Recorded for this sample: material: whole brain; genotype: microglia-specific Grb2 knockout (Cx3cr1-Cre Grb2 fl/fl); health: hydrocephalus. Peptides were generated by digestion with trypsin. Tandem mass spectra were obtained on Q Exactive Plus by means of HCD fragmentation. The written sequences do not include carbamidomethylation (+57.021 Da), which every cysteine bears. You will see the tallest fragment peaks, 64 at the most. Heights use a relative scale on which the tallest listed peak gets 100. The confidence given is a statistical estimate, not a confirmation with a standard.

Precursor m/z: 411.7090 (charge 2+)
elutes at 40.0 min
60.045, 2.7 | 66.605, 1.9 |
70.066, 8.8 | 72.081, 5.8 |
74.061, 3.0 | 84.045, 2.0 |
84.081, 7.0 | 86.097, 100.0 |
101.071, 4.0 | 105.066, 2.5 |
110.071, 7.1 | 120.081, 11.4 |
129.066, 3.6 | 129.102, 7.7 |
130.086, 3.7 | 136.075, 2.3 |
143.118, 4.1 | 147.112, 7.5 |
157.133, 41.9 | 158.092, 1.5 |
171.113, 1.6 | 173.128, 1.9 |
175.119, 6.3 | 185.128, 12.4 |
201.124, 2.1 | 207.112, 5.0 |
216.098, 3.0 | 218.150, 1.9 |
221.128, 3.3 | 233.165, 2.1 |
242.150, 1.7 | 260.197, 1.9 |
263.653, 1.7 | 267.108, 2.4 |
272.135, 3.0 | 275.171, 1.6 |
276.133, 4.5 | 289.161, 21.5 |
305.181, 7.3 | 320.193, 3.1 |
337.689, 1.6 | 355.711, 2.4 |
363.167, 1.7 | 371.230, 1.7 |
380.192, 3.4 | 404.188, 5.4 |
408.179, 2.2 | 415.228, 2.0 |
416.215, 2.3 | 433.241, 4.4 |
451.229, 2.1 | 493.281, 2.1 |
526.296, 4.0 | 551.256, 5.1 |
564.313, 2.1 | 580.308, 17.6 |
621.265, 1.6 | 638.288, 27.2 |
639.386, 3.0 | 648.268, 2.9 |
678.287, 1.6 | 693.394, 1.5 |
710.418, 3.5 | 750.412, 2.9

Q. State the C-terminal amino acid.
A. R, that is, arginine.

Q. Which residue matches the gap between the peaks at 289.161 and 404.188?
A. Gap 115.027: aspartate (D), residue mass 115.027.

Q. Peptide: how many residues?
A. 7 residues in total.

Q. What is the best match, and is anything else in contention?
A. ALSFDNR, almost certain

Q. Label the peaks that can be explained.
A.
60.045 immonium S
86.097 immonium L/I
120.081 immonium F
157.133 a2
158.092 y1-17
173.128 LS-28 internal
175.119 y1
185.128 b2
201.124 LS internal
272.135 y2-17
276.133 y4(2+)
289.161 y2
404.188 y3
551.256 y4
621.265 y5-17
638.288 y5

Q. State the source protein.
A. Protein kinase C epsilon type (Prkce, P16054), residues 366 to 372.

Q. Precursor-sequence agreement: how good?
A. +0.3 ppm, based on a calculated m/z of 411.7089.